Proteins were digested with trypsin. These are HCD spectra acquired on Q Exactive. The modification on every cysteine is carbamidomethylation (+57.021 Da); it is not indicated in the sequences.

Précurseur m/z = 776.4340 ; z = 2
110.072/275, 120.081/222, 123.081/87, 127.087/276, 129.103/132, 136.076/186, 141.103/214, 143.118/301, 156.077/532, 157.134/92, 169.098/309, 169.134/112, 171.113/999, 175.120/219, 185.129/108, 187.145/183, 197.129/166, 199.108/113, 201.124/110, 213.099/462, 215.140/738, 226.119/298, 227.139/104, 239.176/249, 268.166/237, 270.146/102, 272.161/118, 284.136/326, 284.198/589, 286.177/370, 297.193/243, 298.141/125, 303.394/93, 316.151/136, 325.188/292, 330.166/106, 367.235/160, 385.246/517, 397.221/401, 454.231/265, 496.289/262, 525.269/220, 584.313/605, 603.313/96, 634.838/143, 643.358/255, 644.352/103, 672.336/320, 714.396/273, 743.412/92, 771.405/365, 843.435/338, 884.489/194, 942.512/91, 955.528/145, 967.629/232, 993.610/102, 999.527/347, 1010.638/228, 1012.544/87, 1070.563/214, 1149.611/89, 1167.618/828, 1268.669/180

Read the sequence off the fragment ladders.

Precursor m/z 776.4340 at 2+ works out to 1550.853 Da neutral mass.

y-ion series, C-terminus onward, starting at 19.018 (water plus a proton):
y1 156.077: +137.059 = H
y2 213.099: +57.022 = G
y3 284.136: +71.037 = A
y4 397.221: +113.085 = L/I
y5 496.289: +99.068 = V
y6 643.358: +147.069 = F
y7 714.396: +71.038 = A
y8 843.435: +129.039 = E
y9 942.512: +99.077 = V
y10 999.527: +57.015 = G
y11 1070.563: +71.036 = A
y12 1167.618: +97.055 = P
y13 1268.669: +101.051 = T
From the final y ion to the whole peptide (MH+): 283.19 = a stretch that the mass alone does not identify

b series from the N-terminal end, starting value H+ (1.007):
b2 171.113: +170.106 = a gap, perhaps A + V, or G + L/I
b3 284.198: +113.085 = L/I
b4 385.246: +101.048 = T

From these steps alone: [170.106 Da]LTPAGVEAFVLAGH. Any L could be I.

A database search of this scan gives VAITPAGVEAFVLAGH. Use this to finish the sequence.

170.106: VA, 170.106 by calculation
Its calculated mass is 1550.846 Da, and the precursor gives 1550.853.

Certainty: 99%
Fragment ions: b2 (171.113), y12 (1167.618), int. IT (215.140), y12++ (584.313), b3 (284.198), y1 (156.077), b4 (385.246), y2 (213.099), y4 (397.221), int. AIT (286.177), y10 (999.527), y8 (843.435), y3 (284.136), int. PA (169.098), a2 (143.118), int. PAG (226.119), int. PAGV (325.188), imm(H) (110.072), y7 (714.396), int. PAGVE (454.231), y5 (496.289), y6 (643.358), int. AIT-H2O (268.166), imm(F) (120.081), int. PAGVEA (525.269), int. PA-CO (141.103), y11 (1070.563), int. IT-CO (187.145), y13 (1268.669), int. IT-H2O (197.129), b4-H2O (367.235), y13++ (634.838), int. TP (199.108), int. AI (185.129), int. TPA (270.146), int. AI-CO (157.134), y9 (942.512), y12-H2O (1149.611)